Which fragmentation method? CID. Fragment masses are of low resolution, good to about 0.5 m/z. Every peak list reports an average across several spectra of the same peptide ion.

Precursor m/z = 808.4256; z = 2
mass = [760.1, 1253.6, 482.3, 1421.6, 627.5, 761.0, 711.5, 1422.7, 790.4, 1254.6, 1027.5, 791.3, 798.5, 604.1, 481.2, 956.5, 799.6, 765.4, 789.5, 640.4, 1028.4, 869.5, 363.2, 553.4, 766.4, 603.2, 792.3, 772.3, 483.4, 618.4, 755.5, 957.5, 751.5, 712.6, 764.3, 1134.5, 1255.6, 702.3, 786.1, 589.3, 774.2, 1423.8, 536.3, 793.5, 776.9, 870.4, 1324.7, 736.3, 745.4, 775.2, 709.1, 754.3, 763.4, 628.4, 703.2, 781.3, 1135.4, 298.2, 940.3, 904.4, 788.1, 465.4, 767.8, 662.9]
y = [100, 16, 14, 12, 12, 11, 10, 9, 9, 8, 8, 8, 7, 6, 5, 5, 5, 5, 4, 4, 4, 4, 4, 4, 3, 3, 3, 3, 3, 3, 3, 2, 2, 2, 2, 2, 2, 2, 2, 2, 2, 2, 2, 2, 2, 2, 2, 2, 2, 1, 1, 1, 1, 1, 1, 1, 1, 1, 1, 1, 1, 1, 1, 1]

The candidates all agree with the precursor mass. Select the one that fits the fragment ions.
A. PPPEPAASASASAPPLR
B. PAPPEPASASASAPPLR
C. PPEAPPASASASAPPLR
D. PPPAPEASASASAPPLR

Selected: D, PPPAPEASASASAPPLR.

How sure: secure
Fragment ions:
m/z 482.3: y4
m/z 553.4: y5
m/z 640.4: y6
m/z 798.5: y8
m/z 869.5: y9
m/z 956.5: y10
m/z 1027.5: y11
m/z 1253.6: y13
m/z 627.5: y13^2+
m/z 1421.6: y15
m/z 760.1: y16^2+
m/z 363.2: b4
m/z 589.3: b6
m/z 1134.5: b13
m/z 618.4: y13-18^2+
m/z 790.4: a9
m/z 711.5: y7 or y15^2+
m/z 483.4: y4 isotope
m/z 870.4: y9 isotope
m/z 957.5: y10 isotope
m/z 1028.4: y11 isotope
m/z 1135.4: b13 isotope
m/z 1254.6: y13 isotope
m/z 1422.7: y15 isotope